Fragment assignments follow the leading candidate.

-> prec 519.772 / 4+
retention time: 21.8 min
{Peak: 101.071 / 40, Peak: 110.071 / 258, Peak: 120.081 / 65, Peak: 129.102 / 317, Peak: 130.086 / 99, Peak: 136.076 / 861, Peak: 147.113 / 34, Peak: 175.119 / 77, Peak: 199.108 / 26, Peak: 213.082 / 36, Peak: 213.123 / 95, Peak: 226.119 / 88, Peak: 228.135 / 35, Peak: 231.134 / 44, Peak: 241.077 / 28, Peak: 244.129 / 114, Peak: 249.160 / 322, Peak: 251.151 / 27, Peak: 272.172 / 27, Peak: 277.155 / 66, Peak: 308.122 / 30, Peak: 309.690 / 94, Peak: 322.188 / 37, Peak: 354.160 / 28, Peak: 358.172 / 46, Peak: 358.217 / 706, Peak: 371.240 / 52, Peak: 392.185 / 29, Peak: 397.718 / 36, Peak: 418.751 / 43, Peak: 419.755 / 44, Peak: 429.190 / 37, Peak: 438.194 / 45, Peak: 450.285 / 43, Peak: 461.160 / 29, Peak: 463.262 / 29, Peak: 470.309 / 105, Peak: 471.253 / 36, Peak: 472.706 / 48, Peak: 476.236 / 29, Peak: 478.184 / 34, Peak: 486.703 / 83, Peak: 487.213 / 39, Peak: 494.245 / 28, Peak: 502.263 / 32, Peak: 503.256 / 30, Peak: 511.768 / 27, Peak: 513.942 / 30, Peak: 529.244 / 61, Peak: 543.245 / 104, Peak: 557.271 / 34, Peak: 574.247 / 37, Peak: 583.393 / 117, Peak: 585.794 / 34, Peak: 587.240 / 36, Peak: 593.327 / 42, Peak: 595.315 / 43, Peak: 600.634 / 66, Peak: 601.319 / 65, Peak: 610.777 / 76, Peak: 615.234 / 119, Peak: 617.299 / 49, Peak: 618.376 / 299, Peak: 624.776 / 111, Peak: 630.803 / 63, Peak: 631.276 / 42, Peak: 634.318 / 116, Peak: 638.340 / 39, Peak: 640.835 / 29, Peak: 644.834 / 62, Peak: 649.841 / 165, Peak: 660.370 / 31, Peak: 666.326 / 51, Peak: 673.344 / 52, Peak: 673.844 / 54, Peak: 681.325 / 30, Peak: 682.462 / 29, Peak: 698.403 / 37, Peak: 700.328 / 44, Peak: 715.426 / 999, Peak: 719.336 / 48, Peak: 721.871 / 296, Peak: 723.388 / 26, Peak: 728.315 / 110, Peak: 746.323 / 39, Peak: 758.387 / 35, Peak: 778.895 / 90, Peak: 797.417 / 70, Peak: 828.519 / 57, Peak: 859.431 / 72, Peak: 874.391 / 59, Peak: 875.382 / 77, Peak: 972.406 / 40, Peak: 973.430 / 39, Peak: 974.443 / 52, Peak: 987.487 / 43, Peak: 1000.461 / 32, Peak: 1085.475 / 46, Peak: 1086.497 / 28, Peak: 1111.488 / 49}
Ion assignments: y6+ 715.43, Imm-Y 136.08, y6++ 358.22, a2+ 249.16, y5+ 618.38, y13++ 721.87, Imm-H 110.07, int. PGGYCH 615.23, b5+ 634.32, int. DK 244.13, b11++ 624.78, y5++ 309.69, y14++ 778.90, y1+ 175.12, y16+++ 600.63, b2+ 277.16, Imm-F 120.08, y11++ 644.83, y7+ 828.52, y12++ isotope 673.84, y12++ 673.34, b10+ 1111.49, b5-NH3+ 617.30, int. DKN 358.17, y3+ 450.29, y17+++ 638.34, y6-NH3+ 698.40, y2+ 322.19, int. CH-CO 213.08, b4-H2O+ 502.26, b4-NH3+ 503.26, b12++ 681.33, int. GYCH 461.16, b3+ 392.19, int. CHI 354.16, int. CH 241.08, int. HI 251.15
Top candidate: YLDKNPGGYCHIPPAKFR, fairly confident
Molecular formula: C96H142N26O24S; Bonds covered: 14 of 17; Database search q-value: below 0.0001; Observed mass: 2075.059 Da; Residues the ladder does not order: G8-C10, P14-A15

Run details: Sample source (organism): Akkermansia muciniphila ATCC BAA-835. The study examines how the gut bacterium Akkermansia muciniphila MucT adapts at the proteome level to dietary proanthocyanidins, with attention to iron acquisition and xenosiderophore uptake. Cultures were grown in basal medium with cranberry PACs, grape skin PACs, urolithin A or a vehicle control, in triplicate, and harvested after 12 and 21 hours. The sample: strain: MucT (ATCC BAA-835); material: cells; medium: basal medium; treatment: vehicle control; time: 12 h. Protease used: trypsin. Precursors were fragmented using HCD; instrument: Orbitrap Exploris 480.